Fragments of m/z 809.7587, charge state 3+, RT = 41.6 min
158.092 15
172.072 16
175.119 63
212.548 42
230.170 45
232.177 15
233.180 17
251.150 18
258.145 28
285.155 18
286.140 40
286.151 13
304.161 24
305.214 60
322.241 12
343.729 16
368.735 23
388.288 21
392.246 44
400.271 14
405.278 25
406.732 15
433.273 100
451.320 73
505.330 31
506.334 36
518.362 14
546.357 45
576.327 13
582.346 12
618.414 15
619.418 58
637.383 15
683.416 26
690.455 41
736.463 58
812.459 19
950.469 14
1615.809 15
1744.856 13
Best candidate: [+304.2071]-QLHEYETELEDERK[+304.2071]
Est. probability: 90%
Modifications: a TMTpro tag on the N-terminus and a TMTpro tag on K14
Molecular formula: C93[13C]14H169N23[15N]4O36
Precursor error: -1.3 ppm
Explained intensity: 41%
Bond coverage: 6 of 13
Precursor neutral mass: 2426.254 Da
Annotation:
mz,ion
433.27,b1
451.32,y1
305.21,whole tag
736.46,y3
546.36,b2
683.42,b3
405.28,a1
368.74,y3++
812.46,b4
1615.81,y10
406.73,b4++
518.36,a2
1744.86,y11

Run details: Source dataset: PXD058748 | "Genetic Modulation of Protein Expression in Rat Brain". Source organism: Rattus norvegicus. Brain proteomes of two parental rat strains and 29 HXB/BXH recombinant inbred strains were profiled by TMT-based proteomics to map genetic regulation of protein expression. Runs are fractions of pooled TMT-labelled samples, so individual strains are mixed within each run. Proteins were digested with trypsin. Instrument: Orbitrap Fusion (fragmentation by HCD).